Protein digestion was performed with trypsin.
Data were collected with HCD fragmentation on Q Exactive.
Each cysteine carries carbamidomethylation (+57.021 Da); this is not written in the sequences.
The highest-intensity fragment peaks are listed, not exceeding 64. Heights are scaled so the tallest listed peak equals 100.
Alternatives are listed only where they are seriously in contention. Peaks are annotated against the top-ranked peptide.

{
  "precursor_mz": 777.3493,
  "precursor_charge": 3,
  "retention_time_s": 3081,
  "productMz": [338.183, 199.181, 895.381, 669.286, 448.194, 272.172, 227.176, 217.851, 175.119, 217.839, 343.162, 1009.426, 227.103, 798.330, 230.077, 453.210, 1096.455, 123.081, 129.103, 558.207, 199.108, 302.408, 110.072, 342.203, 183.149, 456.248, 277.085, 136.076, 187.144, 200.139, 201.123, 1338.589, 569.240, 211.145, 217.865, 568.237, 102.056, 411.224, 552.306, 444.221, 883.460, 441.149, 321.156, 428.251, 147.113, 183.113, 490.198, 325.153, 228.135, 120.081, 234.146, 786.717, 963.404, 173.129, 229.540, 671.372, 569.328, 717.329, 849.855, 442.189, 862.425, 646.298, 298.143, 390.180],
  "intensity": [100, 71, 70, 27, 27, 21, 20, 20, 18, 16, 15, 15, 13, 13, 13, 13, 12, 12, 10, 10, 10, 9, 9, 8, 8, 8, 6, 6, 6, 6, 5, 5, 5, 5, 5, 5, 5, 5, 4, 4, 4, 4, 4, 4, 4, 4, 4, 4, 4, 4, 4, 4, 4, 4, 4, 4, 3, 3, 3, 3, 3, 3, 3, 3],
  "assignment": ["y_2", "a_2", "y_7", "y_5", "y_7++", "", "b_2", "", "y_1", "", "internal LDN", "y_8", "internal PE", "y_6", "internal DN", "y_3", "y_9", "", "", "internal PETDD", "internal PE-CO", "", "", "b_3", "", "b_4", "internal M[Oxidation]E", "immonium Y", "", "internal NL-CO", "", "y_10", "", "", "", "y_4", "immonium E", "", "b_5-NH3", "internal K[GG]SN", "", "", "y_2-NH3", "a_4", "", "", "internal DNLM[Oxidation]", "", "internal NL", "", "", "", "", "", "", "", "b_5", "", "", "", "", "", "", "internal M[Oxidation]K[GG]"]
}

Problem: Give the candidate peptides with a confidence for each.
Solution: ILDNLM[Oxidation]EM[Oxidation]K[GG]SNPETDDYR 99%

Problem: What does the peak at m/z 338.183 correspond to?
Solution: The ion observed at m/z 338.183 is y_2. It represents the last 2 residues (YR), charge 1+.

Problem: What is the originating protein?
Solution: Sec1 family domain-containing protein 1 (SCFD1, Q8WVM8), residues 550 to 567.